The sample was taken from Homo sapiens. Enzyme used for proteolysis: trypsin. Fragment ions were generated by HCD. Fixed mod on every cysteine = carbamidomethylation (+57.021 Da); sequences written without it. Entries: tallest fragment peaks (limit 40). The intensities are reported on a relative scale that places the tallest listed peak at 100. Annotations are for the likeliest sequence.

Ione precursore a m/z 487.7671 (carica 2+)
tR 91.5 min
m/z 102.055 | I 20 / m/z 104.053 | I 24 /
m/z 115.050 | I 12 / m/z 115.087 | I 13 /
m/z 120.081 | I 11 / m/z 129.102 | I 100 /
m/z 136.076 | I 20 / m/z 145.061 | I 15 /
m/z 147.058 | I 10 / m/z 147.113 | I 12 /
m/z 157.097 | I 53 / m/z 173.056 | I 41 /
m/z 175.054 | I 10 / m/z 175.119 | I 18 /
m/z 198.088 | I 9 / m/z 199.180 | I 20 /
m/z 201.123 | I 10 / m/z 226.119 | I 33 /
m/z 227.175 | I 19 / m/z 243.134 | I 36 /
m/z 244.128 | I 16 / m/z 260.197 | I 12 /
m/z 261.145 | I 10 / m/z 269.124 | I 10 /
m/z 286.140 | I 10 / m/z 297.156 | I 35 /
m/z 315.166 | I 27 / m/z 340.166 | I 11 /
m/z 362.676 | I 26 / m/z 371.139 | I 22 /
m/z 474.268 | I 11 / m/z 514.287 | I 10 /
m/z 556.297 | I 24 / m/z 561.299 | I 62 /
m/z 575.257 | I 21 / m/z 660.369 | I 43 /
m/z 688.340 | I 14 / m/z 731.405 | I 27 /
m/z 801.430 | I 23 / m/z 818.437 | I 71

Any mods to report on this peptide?
Yes. To be listed: carbamylation on the N-terminus.

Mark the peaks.
175.119	y1+
474.268	y4+
561.299	y5+
660.369	y6+
731.405	y7+
818.437	y8+
157.097	b1+
244.128	b2+
315.166	b3+
226.119	b2-H2O+
297.156	b3-H2O+
129.102	a1+
102.055	imm(E)

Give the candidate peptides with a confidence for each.
[+43.0058]-ISAVSVAER (prob. 0.99)

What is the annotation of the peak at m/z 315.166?
Identity of m/z 315.166: b3+ - the first 3 residues (ISA), charge 1+.

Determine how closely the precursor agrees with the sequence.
+0.4 ppm, based on a calculated m/z of 487.7669.